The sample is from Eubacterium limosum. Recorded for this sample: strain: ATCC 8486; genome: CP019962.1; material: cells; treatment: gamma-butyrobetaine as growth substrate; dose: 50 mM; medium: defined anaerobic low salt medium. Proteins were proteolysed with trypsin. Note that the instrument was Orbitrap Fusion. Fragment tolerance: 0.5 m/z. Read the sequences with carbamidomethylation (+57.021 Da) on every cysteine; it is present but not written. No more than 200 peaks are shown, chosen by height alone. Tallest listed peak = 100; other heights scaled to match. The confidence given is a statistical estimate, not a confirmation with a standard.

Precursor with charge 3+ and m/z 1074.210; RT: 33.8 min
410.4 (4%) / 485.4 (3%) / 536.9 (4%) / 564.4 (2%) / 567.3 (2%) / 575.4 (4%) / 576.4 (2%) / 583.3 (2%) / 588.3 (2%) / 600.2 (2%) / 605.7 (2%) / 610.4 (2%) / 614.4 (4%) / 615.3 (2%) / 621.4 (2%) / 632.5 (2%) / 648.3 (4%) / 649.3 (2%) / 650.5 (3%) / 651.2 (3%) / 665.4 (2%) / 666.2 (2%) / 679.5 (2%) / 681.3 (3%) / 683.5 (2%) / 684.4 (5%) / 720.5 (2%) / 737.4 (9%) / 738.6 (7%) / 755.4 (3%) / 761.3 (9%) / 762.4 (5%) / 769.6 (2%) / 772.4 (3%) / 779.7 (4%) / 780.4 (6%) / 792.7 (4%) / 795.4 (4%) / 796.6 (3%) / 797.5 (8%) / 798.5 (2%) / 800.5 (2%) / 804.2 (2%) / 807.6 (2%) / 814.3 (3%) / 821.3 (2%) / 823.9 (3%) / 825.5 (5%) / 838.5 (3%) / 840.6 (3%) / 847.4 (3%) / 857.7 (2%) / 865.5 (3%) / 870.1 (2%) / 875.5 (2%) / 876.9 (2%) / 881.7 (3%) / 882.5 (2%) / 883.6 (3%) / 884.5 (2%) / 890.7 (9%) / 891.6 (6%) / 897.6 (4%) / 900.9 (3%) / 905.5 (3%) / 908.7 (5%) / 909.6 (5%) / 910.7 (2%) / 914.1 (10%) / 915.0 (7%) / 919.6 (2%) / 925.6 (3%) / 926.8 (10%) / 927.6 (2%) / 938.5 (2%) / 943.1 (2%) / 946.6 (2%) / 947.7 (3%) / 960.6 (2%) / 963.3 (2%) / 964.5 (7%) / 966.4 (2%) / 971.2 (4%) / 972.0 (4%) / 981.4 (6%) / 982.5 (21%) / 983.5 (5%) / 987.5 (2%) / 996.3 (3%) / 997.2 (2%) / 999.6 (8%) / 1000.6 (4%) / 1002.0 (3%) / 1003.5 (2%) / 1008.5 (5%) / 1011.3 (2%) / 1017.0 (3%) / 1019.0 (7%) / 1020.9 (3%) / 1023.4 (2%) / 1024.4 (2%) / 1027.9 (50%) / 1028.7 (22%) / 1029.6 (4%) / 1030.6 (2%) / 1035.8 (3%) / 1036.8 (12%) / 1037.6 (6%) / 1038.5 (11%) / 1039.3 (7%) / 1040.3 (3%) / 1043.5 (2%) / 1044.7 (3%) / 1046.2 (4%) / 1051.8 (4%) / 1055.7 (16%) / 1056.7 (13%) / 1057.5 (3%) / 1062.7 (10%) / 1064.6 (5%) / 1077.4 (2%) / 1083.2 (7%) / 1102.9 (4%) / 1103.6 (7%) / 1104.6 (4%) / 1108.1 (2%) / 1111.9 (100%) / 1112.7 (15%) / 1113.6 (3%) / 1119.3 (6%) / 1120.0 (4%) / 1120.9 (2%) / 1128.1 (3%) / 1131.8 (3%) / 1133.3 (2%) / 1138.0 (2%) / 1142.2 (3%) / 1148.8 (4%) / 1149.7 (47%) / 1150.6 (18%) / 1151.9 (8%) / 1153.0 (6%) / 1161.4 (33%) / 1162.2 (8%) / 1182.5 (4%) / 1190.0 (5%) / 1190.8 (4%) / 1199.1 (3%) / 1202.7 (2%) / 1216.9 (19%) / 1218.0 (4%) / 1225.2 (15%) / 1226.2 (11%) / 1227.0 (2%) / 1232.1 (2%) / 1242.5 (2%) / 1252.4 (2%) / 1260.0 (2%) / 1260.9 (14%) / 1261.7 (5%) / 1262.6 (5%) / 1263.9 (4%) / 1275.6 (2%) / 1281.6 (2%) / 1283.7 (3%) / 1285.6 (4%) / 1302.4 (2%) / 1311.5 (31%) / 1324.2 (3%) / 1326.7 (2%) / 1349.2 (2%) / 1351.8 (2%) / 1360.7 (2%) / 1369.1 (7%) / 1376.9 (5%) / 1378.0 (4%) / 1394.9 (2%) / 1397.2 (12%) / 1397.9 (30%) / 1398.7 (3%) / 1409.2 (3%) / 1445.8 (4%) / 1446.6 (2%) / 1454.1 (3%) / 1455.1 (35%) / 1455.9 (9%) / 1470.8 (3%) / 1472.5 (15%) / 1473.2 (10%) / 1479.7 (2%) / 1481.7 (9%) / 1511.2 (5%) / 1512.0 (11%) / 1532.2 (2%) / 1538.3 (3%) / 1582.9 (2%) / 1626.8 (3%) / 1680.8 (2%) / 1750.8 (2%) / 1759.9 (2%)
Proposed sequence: QAIDGDTAQVGPQIAEHLNIPNISYAEDIK (99%)
Mods: none | Bonds covered: 14 of 29 | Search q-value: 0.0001 | Protein: Electron transfer flavoprotein small subunit (B2M23_01175, A0AAC9W1U6) | Protein positions: 118-147 | Organism: Eubacterium limosum | Observed mass: 3219.608 Da | Order not fixed by the main ion series: Q1-I3, G11-Q13, I14-E16, H17-I20, P21-N22, S24-D28, I29-K30
Labelled peaks: 485.4 b5 | 600.2 b6 | 772.4 b8 | 825.5 y7 | 914.1 y16++ or b18-H2O++ | 938.5 y8 | 982.5 b10-NH3 | 983.5 b10-NH3 isotope | 999.6 b10 | 1000.6 b10 isotope | 1027.9 b20-H2O++ or b20-NH3++ | 1036.8 b20++ | 1038.5 b11-H2O | 1039.3 b11-H2O isotope | 1111.9 y20++ | 1149.7 y10 | 1150.6 y10 isotope | 1161.4 y21++ | 1225.2 y22++ | 1260.9 y23++ | 1281.6 b13 | 1311.5 y24++ | 1397.2 y26++ | 1455.1 y27++ | 1472.5 b28-H2O++ | 1481.7 b28++ | 1626.8 y14